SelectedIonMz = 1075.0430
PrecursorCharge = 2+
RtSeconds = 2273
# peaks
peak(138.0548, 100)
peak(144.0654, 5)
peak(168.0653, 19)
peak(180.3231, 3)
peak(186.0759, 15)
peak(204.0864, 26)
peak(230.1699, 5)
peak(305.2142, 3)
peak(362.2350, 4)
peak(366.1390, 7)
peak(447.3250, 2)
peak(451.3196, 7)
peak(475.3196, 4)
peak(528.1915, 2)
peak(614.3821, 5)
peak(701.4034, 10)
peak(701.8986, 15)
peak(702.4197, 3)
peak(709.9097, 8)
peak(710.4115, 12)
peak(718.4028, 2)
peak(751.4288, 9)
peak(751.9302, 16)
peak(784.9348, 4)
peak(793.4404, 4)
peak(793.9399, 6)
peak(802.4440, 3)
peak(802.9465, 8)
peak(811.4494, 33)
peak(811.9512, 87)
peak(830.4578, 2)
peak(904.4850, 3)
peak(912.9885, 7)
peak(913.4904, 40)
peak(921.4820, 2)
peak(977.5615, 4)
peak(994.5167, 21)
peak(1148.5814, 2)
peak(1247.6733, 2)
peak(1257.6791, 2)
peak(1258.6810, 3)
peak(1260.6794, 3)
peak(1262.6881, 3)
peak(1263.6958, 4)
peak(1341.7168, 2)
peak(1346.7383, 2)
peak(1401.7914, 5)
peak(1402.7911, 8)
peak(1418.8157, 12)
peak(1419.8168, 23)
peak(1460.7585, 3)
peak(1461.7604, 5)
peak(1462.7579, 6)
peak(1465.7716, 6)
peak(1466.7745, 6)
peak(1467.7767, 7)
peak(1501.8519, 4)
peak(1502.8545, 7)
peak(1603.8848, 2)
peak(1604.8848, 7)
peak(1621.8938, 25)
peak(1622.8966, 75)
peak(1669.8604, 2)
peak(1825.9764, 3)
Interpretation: (+304.21)-GIN(+730.26)ESYK(+304.21) (prob. 0.90)
Explained intensity: 41%
Bond coverage: 6 of 6
Source protein: Palmitoyl-protein thioesterase 1 (PPT1, P50897)
Protein positions: 210-216
Precursor neutral mass: 2148.071 Da
Residues the ladder does not order: none
Explained peaks: 138.05 -> HexNAc fragment oxonium | 144.07 -> HexNAc fragment oxonium | 168.07 -> HexNAc-2H2O oxonium | 186.08 -> HexNAc-H2O oxonium | 204.09 -> HexNAc oxonium | 305.21 -> whole tag | 362.24 -> b1 | 366.14 -> HexHexNAc oxonium | 447.33 -> a2 | 451.32 -> y1 | 475.32 -> b2 | 528.19 -> Hex2HexNAc oxonium | 614.38 -> y2 | 709.91 -> Y0++ | 710.41 -> Y0++ isotope | 718.40 -> b4 | 811.45 -> Y1++ | 830.46 -> y4 | 912.99 -> Y2++ | 1418.82 -> Y0 | 1621.89 -> Y1

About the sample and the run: Derived from Homo sapiens. Experimental condition: run type: fraction series; extract: Fe-NTA phosphopeptide enrichment; fraction: 22. Peptides were produced with trypsin as the protease. These are HCD spectra acquired on Orbitrap Ascend.